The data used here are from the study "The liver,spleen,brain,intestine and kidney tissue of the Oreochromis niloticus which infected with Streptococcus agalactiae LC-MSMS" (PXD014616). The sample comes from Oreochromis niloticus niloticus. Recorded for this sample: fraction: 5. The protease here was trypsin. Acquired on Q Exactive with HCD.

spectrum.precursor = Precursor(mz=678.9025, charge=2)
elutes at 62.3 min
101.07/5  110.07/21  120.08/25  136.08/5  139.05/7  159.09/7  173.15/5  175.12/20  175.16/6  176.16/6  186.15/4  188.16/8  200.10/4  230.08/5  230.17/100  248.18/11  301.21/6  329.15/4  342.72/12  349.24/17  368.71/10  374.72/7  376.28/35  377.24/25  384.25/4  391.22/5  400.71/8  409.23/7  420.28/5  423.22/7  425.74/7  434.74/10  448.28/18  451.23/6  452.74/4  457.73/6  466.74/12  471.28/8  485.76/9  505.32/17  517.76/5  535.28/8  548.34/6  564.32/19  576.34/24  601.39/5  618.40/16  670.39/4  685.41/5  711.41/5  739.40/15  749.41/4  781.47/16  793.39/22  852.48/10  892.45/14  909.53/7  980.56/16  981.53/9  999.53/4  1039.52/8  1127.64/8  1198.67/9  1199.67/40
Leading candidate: [TMT6plex]-FAQYLEK[TMT6plex]
Estimated confidence: 0.99
Competing matches: nothing close
Formula: C59[13C]8H103N11[15N]2O16
Theoretical neutral mass: 1355.7855 Da
Precursor error: +3.7 ppm
Explained intensity: 50%
Cleavages seen: 6 of 6
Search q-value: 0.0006
Species: Oreochromis niloticus
Observed mass: 1355.790 Da
Order not fixed by the main ion series: none
Fragment ions:
101.07  immonium Q
120.08  immonium F
136.08  immonium Y
230.17  tag ion
349.24  a1
376.28  y1
377.24  b1
420.28  a2
448.28  b2
505.32  y2
548.34  a3
576.34  b3
618.40  y3
670.39  p-NH3++
711.41  a4
739.40  b4
781.47  y4
852.48  b5
909.53  y5
980.56  y6
981.53  b6